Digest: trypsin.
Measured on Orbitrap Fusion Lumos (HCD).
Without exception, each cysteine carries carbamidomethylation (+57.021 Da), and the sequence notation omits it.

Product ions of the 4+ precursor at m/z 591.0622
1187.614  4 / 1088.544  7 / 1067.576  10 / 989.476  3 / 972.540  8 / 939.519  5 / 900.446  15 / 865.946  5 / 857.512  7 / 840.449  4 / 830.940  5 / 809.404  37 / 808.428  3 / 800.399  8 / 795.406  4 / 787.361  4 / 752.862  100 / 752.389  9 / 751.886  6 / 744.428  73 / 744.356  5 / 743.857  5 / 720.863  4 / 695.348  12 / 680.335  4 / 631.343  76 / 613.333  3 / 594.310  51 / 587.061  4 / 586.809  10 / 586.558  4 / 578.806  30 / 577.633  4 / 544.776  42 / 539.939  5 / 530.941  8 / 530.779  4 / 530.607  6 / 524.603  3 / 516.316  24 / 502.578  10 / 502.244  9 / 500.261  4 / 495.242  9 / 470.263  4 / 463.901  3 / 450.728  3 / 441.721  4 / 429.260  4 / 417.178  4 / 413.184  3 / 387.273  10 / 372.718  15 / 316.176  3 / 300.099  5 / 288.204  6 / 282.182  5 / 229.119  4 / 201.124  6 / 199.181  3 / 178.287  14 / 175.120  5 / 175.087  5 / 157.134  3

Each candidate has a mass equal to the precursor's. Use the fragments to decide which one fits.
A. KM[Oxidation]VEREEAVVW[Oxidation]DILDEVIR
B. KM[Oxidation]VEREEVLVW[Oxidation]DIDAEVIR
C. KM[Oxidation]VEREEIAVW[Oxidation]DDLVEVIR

Answer: A

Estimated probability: 0.90
Peak assignments: 752.862 (b12(2+)); 631.343 (y5); 744.428 (y6); 594.310 (b10(2+)); 544.776 (b9(2+)); 809.404 (b13(2+)); 578.806 (y9-18(2+)); 516.316 (y4); 372.718 (y6(2+)); 695.348 (b11(2+)); 502.578 (b12(3+) 13C); 387.273 (y3); 586.809 (precursor-17(4+)); 502.244 (b12(3+)); 495.242 (b8(2+)); 800.399 (b13-18(2+)); 972.540 (y8); 857.512 (y7); 1088.544 (b9); 201.124 (internal VE-28); 288.204 (y2); 744.356 (b12-18(2+) 13C); 175.120 (y1); 743.857 (b12-18(2+)); 539.939 (b13(3+)); 865.946 (b14(2+)); 1187.614 (b10); 229.119 (internal VE); 577.633 (b14(3+)); 587.061 (precursor-17(4+) 13C); 586.558 (precursor-18(4+)); 417.178 (internal VW[Oxidation]D); 429.260 (y7(2+)); 989.476 (b8); 463.901 (b11(3+)); 316.176 (y5(2+)); 613.333 (y5-18)